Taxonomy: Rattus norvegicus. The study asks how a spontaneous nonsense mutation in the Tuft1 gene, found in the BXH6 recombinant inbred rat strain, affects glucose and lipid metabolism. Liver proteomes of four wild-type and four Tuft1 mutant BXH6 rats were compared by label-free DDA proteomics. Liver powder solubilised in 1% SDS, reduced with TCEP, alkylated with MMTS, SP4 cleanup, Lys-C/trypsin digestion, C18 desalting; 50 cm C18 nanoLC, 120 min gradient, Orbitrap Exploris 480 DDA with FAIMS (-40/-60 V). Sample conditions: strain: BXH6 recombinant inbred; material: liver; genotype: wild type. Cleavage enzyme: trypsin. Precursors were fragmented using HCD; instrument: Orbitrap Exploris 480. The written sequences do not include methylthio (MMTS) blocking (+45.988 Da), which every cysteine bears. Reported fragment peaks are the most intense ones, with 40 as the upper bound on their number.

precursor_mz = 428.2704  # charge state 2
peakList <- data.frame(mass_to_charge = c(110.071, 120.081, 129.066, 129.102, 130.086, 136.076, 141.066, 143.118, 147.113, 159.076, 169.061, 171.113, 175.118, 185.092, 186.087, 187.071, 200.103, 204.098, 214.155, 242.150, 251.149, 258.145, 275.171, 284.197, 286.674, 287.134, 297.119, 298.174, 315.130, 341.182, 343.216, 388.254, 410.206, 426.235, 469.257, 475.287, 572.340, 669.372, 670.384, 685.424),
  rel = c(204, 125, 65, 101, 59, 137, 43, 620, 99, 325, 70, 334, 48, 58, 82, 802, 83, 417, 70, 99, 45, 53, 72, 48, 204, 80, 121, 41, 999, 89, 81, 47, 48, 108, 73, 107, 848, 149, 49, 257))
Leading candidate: GILPSLQK (confidence 99%)
PTMs: none
Theoretical neutral mass: 854.5226 Da
Mass error: +4.3 ppm
Matched intensity: 42%
Bonds covered: 6 of 7
Source protein: Peroxisomal acyl-coenzyme A oxidase 2 (Acox2, P97562)
Species: Rattus norvegicus
Observed mass: 854.526 Da
Residues whose order the peaks leave open: G1-I2
Assignments:
y5: 572.340
a2: 143.118
b2: 171.113
y6: 685.424
y5++: 286.674
int(PSLQ): 426.235
y4: 475.287
y1-H2O: 129.102
y1: 147.113
y6++: 343.216
y2: 275.171
y1-NH3: 130.086
y2-NH3: 258.145
b3: 284.197
y3: 388.254
int(LPS): 298.174